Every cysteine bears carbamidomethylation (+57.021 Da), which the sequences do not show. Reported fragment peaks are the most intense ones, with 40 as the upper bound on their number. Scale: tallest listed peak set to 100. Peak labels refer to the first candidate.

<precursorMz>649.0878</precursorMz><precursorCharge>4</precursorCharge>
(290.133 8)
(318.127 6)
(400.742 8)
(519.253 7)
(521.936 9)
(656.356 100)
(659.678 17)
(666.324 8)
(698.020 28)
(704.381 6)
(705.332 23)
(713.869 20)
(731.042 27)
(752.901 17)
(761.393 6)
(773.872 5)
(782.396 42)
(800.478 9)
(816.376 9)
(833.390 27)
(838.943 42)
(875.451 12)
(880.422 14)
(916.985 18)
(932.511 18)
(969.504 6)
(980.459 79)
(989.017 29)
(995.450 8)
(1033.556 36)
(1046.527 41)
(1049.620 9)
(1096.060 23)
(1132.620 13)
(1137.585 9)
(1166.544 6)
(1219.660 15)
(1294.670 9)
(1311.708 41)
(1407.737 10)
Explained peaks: 800.48 [y(6)], 400.74 [y(6)++], 1311.71 [y(11)], 656.36 [y(11)++], 713.87 [y(12)++ +D], 782.40 [y(13)++ +H], 521.94 [y(13)+++], 838.94 [y(14)++ +L], 916.99 [y(16)++ +GV], 989.02 [y(18)++ +GS], 659.68 [y(18)+++], 1046.53 [y(19)++ +D], 698.02 [y(19)+++], 1096.06 [y(20)++ +V], 731.04 [y(20)+++], 290.13 [b(3) +TTS], 1294.67 [y(11)-NH3]
Likeliest peptide: TTSIVDGSGVLHDPEGLDINELRR 90%
Calculated monoisotopic mass: 2592.3144 Da | Share of listed intensity explained: 58%
Probably co-isolated: MWFQWSEQR, 2+, precursor 649.30. Ions: 318.13 [b(2)], 519.25 [y(4)], 705.33 [y(5)], 833.39 [y(6)], 980.46 [y(7)], 1166.54 [y(8)]

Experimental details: Organisms in this study: Homo sapiens and Toxoplasma gondii RH. The proteins were cleaved with trypsin. Data were collected on Q Exactive HF.